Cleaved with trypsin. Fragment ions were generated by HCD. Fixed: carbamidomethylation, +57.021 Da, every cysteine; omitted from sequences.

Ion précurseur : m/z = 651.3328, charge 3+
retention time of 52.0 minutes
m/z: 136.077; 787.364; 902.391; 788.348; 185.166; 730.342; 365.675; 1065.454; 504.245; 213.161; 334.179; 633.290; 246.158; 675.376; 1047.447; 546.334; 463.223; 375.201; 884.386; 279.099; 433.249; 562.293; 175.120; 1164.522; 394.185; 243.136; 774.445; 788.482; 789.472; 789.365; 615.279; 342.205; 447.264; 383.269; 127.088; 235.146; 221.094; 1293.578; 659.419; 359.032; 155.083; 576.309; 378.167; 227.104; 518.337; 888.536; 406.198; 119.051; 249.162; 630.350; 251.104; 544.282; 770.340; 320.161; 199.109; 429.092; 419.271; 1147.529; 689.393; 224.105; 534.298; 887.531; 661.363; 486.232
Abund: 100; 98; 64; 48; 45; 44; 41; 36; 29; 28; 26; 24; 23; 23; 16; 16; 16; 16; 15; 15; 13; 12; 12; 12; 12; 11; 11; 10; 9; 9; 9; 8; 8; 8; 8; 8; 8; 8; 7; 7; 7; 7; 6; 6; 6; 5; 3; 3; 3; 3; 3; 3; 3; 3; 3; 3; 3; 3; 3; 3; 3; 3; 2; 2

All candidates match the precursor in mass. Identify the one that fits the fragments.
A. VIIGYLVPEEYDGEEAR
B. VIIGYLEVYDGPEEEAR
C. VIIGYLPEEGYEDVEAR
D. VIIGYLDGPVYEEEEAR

Answer B: VIIGYLEVYDGPEEEAR. Series b and y, matched ions: 9 for A, 18 for B, 8 for C and 11 for D.

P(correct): 99%
Fragment ions:
175.120  y1+
246.158  y2+
375.201  y3+
504.245  y4+
633.290  y5+
730.342  y6+
365.675  y6++
787.364  y7+
394.185  y7++
902.391  y8+
1065.454  y9+
1164.522  y10+
1293.578  y11+
213.161  b2+
383.269  b4+
546.334  b5+
659.419  b6+
887.531  b8+
486.232  y4-H2O+
615.279  y5-H2O+
770.340  y7-NH3+
884.386  y8-H2O+
1047.447  y9-H2O+
185.166  a2+
518.337  a5+
127.088  int(GP-CO)
155.083  int(GP)
199.109  int(PE-CO)
221.094  int(GY)
227.104  int(PE)
243.136  int(LE)
251.104  int(YD-CO)
279.099  int(YD)
334.179  int(IGY)
342.205  int(LEV)
378.167  int(VYD)
406.198  int(YLE)
447.264  int(IIGY)
463.223  int(GYLE)
136.077  Y immonium